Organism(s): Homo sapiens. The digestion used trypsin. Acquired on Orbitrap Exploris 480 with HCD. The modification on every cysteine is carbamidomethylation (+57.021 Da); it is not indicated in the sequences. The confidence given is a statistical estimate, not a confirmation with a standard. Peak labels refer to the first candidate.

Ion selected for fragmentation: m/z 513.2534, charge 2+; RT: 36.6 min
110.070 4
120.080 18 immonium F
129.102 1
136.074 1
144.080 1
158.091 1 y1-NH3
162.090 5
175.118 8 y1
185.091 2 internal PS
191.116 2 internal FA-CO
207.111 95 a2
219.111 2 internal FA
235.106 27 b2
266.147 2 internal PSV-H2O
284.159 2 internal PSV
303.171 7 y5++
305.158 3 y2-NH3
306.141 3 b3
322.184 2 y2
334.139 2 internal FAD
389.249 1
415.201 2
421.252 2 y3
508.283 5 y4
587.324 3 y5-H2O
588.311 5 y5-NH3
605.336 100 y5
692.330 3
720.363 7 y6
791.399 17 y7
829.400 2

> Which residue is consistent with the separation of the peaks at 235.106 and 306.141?
Here the gap is 71.035, a match for alanine (A) with its residue mass of 71.037.

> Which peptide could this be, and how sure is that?
1. SFADPSVFR (prob. 0.99)

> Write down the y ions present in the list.
y1, y2, y3, y4, y5, y6 and y7.